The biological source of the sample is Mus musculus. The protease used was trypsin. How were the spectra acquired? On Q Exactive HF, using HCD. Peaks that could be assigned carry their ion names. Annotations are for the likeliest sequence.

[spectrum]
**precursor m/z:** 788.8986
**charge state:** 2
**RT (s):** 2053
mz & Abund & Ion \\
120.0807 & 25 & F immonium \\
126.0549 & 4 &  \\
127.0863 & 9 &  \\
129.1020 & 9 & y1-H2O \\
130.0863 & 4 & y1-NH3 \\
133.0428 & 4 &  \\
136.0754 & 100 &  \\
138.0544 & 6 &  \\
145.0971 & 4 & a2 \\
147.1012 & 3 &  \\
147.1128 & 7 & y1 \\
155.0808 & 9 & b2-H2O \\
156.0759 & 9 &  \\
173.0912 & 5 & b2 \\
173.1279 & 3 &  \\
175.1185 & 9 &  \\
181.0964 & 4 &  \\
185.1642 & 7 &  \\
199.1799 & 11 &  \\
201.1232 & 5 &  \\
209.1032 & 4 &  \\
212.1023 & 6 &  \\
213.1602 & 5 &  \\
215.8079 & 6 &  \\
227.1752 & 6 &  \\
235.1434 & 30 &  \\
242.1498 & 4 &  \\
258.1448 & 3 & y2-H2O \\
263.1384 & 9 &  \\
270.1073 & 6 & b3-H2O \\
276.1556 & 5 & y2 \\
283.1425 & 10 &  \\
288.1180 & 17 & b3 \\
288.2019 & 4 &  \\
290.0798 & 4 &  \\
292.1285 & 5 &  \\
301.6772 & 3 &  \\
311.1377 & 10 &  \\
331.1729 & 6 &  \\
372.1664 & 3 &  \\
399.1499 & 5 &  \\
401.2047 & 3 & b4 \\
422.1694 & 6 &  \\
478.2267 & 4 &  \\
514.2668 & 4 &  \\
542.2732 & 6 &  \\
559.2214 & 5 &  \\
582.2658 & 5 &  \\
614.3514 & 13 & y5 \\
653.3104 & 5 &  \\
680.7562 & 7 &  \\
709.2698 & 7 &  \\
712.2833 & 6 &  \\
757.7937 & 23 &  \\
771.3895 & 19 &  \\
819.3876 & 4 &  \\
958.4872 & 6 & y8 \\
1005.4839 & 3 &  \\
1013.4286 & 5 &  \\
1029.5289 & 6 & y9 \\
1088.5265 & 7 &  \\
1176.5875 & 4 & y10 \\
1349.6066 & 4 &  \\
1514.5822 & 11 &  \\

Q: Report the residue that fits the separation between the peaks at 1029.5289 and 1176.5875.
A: With a residue mass of 147.0684, phenylalanine (F) matches the gap of 147.0586.

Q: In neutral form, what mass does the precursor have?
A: M = (m/z − 1.00728) × 2 = 1575.783 Da.

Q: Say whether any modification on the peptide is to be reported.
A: No, there is none to report.

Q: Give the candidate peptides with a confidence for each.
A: TADLFATQDPQIEK
Confidence in the match: 0.99